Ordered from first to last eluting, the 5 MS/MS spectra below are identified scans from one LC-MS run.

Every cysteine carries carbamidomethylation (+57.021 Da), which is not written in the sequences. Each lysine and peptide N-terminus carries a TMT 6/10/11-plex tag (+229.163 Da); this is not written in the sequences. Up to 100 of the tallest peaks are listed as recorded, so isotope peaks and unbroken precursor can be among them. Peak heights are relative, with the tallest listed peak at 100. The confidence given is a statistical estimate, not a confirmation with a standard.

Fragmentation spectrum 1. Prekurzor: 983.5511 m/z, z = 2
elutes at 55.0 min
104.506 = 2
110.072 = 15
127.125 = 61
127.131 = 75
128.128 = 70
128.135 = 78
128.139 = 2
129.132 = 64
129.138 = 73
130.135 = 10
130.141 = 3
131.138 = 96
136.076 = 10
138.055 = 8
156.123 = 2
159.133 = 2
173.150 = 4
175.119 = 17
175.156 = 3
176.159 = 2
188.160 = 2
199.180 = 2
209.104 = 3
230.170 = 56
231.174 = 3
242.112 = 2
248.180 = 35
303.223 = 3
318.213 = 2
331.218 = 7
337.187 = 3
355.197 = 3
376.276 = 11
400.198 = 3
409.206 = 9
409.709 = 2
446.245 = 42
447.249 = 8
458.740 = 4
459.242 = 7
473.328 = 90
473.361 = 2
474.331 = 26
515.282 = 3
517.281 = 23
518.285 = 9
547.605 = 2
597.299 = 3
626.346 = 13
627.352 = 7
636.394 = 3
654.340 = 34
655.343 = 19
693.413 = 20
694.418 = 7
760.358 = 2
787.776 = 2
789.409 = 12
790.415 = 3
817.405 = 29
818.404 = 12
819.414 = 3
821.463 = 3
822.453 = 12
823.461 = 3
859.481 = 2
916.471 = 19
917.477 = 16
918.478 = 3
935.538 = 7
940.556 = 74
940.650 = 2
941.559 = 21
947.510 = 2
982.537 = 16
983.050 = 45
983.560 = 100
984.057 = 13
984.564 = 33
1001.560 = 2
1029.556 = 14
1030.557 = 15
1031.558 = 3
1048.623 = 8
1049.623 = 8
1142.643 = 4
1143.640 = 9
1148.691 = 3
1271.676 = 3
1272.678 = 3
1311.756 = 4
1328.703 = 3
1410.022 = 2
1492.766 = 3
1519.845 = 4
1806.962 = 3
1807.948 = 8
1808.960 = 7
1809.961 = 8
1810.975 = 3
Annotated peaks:
- 376.28: y1
- 473.33: y2
- 636.39: y3
- 693.41: y4
- 822.45: y5
- 935.54: y6
- 1048.62: y7
- 331.22: b1
- 446.25: b2
- 517.28: b3
- 654.34: b4
- 817.41: b5
- 916.47: b6
- 458.74: b6^2
- 1029.56: b7
- 515.28: b7^2
- 1142.64: b8
- 1271.68: b9
- 1328.70: b10
- 303.22: a1
- 626.35: a4
- 789.41: a5
- 1001.56: a7
- 209.10: int. AH
- 400.20: int. HYV
- 110.07: H immonium
- 136.08: Y immonium
- 230.17: cleaved tag
- 127.13: tag reporter
- 127.13: tag reporter
- 128.13: tag reporter
- 128.14: tag reporter
- 128.14: tag reporter
- 129.13: tag reporter
- 129.14: tag reporter
- 130.14: tag reporter
- 130.14: tag reporter
- 131.14: tag reporter
- 231.17: cleaved tag 13C
- 447.25: b2 13C
- 459.24: b6^2 13C
- 474.33: y2 13C
- 518.29: b3 13C
- 627.35: a4 13C
- 655.34: b4 13C
- 694.42: y4 13C
- 790.42: a5 13C
- 818.40: b5 13C
- 819.41: b5 13C2
- 823.46: y5 13C
- 917.48: b6 13C
- 918.48: b6 13C2
- 1030.56: b7 13C
- 1031.56: b7 13C2
- 1049.62: y7 13C
- 1143.64: b8 13C
- 1272.68: b9 13C
Possible sequences:
* TDAHYVLIEGYPK as its M+2 isotope 0.99
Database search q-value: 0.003
Precursor neutral mass: 1965.088 Da (M+2 peak)
Residues whose order the peaks leave open: none

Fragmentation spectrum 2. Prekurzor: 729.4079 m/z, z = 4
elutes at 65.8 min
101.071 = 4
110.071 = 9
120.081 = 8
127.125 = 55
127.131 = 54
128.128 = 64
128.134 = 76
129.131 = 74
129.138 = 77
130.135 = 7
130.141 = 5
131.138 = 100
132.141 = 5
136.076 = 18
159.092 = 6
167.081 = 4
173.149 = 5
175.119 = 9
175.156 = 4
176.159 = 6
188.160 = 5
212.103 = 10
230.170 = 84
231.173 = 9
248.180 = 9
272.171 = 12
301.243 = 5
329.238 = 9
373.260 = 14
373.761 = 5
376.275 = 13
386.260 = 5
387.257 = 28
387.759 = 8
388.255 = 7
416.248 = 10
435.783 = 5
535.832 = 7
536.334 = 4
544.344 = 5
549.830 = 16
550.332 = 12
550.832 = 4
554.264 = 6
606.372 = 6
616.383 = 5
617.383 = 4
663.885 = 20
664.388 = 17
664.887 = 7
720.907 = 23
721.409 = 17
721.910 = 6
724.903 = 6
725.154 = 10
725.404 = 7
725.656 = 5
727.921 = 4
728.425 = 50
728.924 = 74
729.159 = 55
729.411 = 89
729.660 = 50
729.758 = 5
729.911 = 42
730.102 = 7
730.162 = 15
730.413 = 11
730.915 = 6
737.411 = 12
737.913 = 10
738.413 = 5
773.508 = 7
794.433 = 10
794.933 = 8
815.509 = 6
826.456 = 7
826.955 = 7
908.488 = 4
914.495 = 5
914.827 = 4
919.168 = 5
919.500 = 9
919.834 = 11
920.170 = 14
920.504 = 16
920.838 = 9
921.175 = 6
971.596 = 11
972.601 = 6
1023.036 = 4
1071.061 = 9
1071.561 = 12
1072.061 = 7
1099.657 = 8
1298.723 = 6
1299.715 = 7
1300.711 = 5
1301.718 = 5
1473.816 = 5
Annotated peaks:
- 175.12: y1
- 272.17: y2
- 815.51: y4
- 971.60: y6
- 1099.66: y7
- 1473.82: y10
- 737.41: y10^2
- 794.43: y11^2
- 908.49: y13^2
- 1071.06: y16^2
- 416.25: b1
- 773.51: b2
- 387.26: b2^2
- 435.78: b3^2
- 549.83: b5^2
- 606.37: b6^2
- 663.89: b7^2
- 720.91: b8^2
- 826.46: b10^2
- 388.26: a1
- 724.90: prec-NH3^4
- 729.16: prec^4
- 212.10: int. NP
- 544.34: int. WK
- 554.26: int. PPMID
- 101.07: Q immonium
- 136.08: Y immonium
- 159.09: W immonium
- 230.17: cleaved tag
- 127.13: tag reporter
- 127.13: tag reporter
- 128.13: tag reporter
- 128.13: tag reporter
- 129.13: tag reporter
- 129.14: tag reporter
- 130.14: tag reporter
- 130.14: tag reporter
- 131.14: tag reporter
- 132.14: tag reporter 13C
- 231.17: cleaved tag 13C
- 387.76: b2^2 13C
- 550.33: b5^2 13C
- 550.83: b5^2 13C2
- 664.39: b7^2 13C
- 664.89: b7^2 13C2
- 721.41: b8^2 13C
- 721.91: b8^2 13C2
- 725.15: prec-NH3^4 13C
- 725.40: prec-NH3^4 13C2
- 725.66: prec-NH3^4 13C3
- 729.41: prec^4 13C
- 729.66: prec^4 13C2
- 729.91: prec^4 13C3
- 737.91: y10^2 13C
- 738.41: y10^2 13C2
- 794.93: y11^2 13C
- 826.96: b10^2 13C
- 972.60: y6 13C
- 1071.56: y16^2 13C
- 1072.06: y16^2 13C2
Possible sequences:
* WKPPMIDNPNYQGVWKPR as its M+1 isotope 0.99
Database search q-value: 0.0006
Precursor neutral mass: 2913.602 Da (M+1 peak)
Residues whose order the peaks leave open: P4-M5, P9-N10, G13-V14, W15-K16

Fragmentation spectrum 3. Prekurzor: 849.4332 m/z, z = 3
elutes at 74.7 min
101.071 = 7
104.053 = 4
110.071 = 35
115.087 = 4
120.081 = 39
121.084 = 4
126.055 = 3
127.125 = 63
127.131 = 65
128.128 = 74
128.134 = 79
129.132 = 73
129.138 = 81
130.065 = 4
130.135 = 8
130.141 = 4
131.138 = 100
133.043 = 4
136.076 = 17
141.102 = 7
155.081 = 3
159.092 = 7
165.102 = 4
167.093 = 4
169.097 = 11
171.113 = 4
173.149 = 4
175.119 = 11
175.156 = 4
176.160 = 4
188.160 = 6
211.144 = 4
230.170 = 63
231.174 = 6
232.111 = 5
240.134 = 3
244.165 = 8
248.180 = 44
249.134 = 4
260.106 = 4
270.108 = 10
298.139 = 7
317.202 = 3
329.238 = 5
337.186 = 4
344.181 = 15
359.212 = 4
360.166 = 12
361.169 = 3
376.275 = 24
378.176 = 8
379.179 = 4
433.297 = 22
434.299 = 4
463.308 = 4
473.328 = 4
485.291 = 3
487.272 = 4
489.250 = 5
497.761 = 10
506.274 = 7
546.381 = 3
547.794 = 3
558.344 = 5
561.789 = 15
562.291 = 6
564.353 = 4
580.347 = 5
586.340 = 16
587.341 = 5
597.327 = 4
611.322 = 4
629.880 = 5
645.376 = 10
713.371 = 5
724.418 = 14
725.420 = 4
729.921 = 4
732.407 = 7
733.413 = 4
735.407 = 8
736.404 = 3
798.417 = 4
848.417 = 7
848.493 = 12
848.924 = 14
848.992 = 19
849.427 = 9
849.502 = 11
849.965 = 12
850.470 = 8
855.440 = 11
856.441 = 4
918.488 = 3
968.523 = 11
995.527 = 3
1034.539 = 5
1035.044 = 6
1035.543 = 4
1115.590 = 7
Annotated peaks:
- 376.28: y1
- 433.30: y2
- 645.38: y4
- 732.41: y5
- 918.49: y6
- 329.24: b1
- 497.76: b7^2
- 561.79: b8^2
- 611.32: b9^2
- 713.37: b11^2
- 489.25: b7-NH3^2
- 260.11: int. GMA
- 270.11: int. PDG
- 101.07: Q immonium
- 104.05: M immonium
- 110.07: H immonium
- 120.08: F immonium
- 159.09: W immonium
- 230.17: cleaved tag
- 127.13: tag reporter
- 127.13: tag reporter
- 128.13: tag reporter
- 128.13: tag reporter
- 129.13: tag reporter
- 129.14: tag reporter
- 130.14: tag reporter
- 130.14: tag reporter
- 131.14: tag reporter
- 121.08: F immonium 13C
- 231.17: cleaved tag 13C
- 434.30: y2 13C
- 562.29: b8^2 13C
- 733.41: y5 13C
Possible sequences:
* VLDGHQDQVFGMAWSPDGK as its M+1 isotope 0.99
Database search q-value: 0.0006
Precursor neutral mass: 2545.278 Da (M+1 peak)
Residues whose order the peaks leave open: L2-D7, F10-G11, M12-A13, P16-D17

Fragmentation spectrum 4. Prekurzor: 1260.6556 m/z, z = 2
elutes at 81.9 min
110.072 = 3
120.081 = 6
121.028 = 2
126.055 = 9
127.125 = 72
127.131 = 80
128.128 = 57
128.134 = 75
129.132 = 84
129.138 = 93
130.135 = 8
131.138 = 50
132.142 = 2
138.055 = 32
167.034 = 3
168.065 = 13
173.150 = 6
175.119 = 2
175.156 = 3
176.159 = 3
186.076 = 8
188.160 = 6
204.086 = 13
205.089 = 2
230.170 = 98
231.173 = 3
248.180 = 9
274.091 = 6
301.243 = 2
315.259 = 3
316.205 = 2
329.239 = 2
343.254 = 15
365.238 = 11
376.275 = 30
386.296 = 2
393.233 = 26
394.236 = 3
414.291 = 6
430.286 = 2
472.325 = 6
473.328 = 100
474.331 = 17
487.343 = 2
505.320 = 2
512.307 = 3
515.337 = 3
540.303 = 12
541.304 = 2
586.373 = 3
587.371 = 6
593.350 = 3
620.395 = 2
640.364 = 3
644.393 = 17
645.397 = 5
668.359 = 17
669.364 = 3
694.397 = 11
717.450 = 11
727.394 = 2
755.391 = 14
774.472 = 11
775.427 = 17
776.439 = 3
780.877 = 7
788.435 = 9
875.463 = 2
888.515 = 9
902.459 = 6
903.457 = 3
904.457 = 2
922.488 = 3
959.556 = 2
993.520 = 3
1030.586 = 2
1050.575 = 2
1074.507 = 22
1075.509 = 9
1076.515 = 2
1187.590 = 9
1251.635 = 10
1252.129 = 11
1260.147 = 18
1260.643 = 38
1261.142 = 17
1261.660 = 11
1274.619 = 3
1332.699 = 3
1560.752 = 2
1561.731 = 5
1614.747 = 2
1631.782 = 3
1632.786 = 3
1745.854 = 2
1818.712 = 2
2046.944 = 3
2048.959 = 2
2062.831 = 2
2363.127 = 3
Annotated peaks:
- 376.28: y1
- 473.33: y2
- 587.37: y3
- 644.39: y4
- 775.43: y5
- 888.52: y6
- 959.56: y7
- 1030.59: y8
- 1332.70: y11
- 393.23: b1
- 540.30: b2
- 668.36: b3
- 755.39: b4
- 902.46: b5
- 1074.51: b7
- 1187.59: b8
- 1274.62: b9
- 1560.75: b12
- 1631.78: b13
- 1614.75: b13-NH3
- 365.24: a1
- 512.31: a2
- 640.36: a3
- 727.39: a4
- 1251.64: prec-NH3^2
- 1260.15: prec^2
- 120.08: F immonium
- 230.17: cleaved tag
- 127.13: tag reporter
- 127.13: tag reporter
- 128.13: tag reporter
- 128.13: tag reporter
- 129.13: tag reporter
- 129.14: tag reporter
- 130.14: tag reporter
- 131.14: tag reporter
- 132.14: tag reporter 13C
- 231.17: cleaved tag 13C
- 394.24: b1 13C
- 474.33: y2 13C
- 541.30: b2 13C
- 645.40: y4 13C
- 669.36: b3 13C
- 903.46: b5 13C
- 904.46: b5 13C2
- 1075.51: b7 13C
- 1076.52: b7 13C2
- 1252.13: prec-NH3^2 13C
- 1260.64: prec^2 13C
- 1261.14: prec^2 13C2
- 1632.79: b13 13C
Possible sequences:
* YFQSFGDLSTNAAIMGNPK as its M+1 isotope 0.99
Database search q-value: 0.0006
Precursor neutral mass: 2519.297 Da (M+1 peak)
Residues whose order the peaks leave open: G6-D7, T10-N11

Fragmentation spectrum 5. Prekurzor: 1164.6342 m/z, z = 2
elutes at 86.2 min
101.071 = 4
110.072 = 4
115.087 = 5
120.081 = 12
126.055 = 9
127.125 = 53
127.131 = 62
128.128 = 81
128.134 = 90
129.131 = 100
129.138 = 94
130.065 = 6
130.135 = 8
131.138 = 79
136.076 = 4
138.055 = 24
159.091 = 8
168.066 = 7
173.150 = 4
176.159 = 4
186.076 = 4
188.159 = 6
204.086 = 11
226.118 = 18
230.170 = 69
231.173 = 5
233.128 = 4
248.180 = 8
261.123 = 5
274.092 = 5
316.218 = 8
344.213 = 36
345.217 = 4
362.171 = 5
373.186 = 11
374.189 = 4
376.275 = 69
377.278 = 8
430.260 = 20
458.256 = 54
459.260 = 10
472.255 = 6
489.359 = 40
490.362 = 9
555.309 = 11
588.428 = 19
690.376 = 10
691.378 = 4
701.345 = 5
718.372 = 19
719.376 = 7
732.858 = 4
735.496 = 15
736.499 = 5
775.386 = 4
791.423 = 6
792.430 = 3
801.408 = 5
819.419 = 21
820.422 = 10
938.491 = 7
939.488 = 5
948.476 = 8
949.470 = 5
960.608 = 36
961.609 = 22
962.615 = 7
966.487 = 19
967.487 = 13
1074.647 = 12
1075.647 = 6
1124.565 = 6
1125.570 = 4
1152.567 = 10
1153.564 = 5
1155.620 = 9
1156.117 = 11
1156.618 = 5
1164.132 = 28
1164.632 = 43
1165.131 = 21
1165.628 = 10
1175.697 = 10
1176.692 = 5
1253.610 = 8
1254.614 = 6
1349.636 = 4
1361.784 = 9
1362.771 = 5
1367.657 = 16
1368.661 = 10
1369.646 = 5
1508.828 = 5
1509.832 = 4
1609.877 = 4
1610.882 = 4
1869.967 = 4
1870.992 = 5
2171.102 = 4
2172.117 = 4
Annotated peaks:
- 376.28: y1
- 489.36: y2
- 588.43: y3
- 735.50: y4
- 960.61: y6
- 1074.65: y7
- 1175.70: y8
- 1361.78: y9
- 344.21: b1
- 458.26: b2
- 555.31: b3
- 718.37: b4
- 819.42: b5
- 966.49: b6
- 1152.57: b7
- 1253.61: b8
- 1367.66: b9
- 701.35: b4-NH3
- 801.41: b5-H2O
- 948.48: b6-H2O
- 1349.64: b9-H2O
- 316.22: a1
- 430.26: a2
- 690.38: a4
- 791.42: a5
- 938.49: a6
- 1124.57: a7
- 1155.62: prec-NH3^2
- 1164.13: prec^2
- 226.12: int. PQ
- 233.13: int. PY-CO
- 261.12: int. PY
- 362.17: int. PYT
- 373.19: int. PQF
- 472.26: int. PQFV
- 101.07: Q immonium
- 120.08: F immonium
- 136.08: Y immonium
- 159.09: W immonium
- 230.17: cleaved tag
- 127.13: tag reporter
- 127.13: tag reporter
- 128.13: tag reporter
- 128.13: tag reporter
- 129.13: tag reporter
- 129.14: tag reporter
- 130.14: tag reporter
- 131.14: tag reporter
- 231.17: cleaved tag 13C
- 345.22: b1 13C
- 374.19: int. PQF 13C
- 377.28: y1 13C
- 459.26: b2 13C
- 490.36: y2 13C
- 691.38: a4 13C
- 719.38: b4 13C
- 736.50: y4 13C
- 792.43: a5 13C
- 820.42: b5 13C
- 939.49: a6 13C
- 961.61: y6 13C
- 962.62: y6 13C2
- 967.49: b6 13C
- 1075.65: y7 13C
- 1125.57: a7 13C
- 1153.56: b7 13C
- 1156.12: prec-NH3^2 13C
- 1156.62: prec-NH3^2 13C2
- 1164.63: prec^2 13C
- 1165.13: prec^2 13C2
- 1165.63: prec^2 13C3
- 1176.69: y8 13C
- 1254.61: b8 13C
- 1368.66: b9 13C
Possible sequences:
* NNPYTFWTNPQFVIK as its M+1 isotope 0.99
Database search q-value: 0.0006
Precursor neutral mass: 2327.254 Da (M+1 peak)
Residues whose order the peaks leave open: P10-Q11

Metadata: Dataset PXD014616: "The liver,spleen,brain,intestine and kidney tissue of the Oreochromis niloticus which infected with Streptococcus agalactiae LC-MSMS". Taxon: Oreochromis niloticus niloticus. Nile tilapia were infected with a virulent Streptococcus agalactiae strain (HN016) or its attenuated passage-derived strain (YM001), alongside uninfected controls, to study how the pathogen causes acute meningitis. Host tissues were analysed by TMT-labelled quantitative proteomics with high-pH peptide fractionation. Sample conditions: fraction: 10. Proteins were cut into peptides with trypsin. Instrument used: Q Exactive. Fragmentation used: HCD.